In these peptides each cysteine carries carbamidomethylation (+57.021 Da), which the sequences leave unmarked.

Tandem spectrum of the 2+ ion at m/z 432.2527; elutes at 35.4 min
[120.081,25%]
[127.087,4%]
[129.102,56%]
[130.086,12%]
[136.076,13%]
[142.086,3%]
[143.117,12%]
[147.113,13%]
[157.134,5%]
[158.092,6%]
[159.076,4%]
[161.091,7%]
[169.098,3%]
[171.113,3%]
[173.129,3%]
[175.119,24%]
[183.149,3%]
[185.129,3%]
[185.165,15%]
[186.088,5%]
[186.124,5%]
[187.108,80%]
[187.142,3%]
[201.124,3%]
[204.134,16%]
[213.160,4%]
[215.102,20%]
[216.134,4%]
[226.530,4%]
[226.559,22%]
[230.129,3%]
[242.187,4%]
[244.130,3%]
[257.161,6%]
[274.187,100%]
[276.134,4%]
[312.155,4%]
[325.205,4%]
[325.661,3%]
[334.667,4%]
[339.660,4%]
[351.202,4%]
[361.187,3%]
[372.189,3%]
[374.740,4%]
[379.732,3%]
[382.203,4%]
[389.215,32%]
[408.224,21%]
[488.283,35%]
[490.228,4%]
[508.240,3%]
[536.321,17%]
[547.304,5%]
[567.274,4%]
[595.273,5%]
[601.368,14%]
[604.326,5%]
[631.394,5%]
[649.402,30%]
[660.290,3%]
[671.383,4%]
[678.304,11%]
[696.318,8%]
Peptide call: DVLKGFGK
Conf.: 99%
Mass error: -0.5 ppm | Share of listed intensity explained: 41% | Backbone bonds with an ion: 7 of 7 | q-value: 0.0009 | Source protein: ABC-type dipeptide transport system, periplasmic component (Ferpe_0761, H9UBI5)
Labelled peaks: 120.081 immonium F, 129.102 y1-H2O, 130.086 y1-NH3, 147.113 y1, 186.124 y2-H2O, 187.108 a2, 204.134 y2, 215.102 b2, 325.205 y6++, 351.202 y3, 374.740 y7++, 408.224 y4, 536.321 y5, 649.402 y6
Apparently also in the isolation window: TSKDYTIVDVR (3+, m/z 432.90): 175.119 y1, 274.187 y2, 389.215 y3, 488.283 y4, 595.273 b5, 601.368 y5, 696.318 b6

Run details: The sample was obtained from Fervidobacterium pennivorans DSM 9078. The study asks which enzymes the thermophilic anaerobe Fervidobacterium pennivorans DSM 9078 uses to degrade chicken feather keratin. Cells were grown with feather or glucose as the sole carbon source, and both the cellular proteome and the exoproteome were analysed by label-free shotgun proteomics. Sample details: strain: DSM 9078; genome: CP003260. Cleavage enzyme: trypsin. The instrument used was Orbitrap Exploris 480.